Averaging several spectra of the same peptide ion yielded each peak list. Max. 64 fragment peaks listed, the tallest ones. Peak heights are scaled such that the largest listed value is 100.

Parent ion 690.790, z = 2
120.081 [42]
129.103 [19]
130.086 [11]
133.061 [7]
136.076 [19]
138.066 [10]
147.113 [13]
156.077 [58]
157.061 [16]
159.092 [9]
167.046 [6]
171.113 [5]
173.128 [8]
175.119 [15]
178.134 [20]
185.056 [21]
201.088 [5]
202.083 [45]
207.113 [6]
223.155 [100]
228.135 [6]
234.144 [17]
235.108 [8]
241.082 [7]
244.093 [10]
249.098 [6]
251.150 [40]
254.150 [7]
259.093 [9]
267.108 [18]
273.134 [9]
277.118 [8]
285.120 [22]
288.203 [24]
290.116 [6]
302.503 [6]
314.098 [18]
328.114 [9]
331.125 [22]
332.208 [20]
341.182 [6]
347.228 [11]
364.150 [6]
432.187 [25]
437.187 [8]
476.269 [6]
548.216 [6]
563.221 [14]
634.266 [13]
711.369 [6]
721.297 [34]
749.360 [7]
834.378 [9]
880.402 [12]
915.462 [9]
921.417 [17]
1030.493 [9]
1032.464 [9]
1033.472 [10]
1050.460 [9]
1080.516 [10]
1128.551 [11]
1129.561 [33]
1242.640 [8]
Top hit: SNEESISAMFEH (0.99)
Monoisotopic mass: 1379.5663 Da
Backbone bonds with an ion: 9 of 11
Species: Escherichia coli
Stretches of unproven order: S1-N2, A8-M9
Identified fragments:
mz,ion
120.081,Imm-F
138.066,y1-H2O
156.077,y1
185.056,b2-NH3
202.083,b2
267.108,y2-H2O
285.120,y2
290.116,int(SAM)
314.098,b3-NH3
331.125,b3
432.187,y3
437.187,int(SAMF)
634.266,y5
721.297,y6
834.378,y7
921.417,y8
1050.460,y9

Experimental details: This sample is of Escherichia coli origin. MS/MS fragmentation: HCD.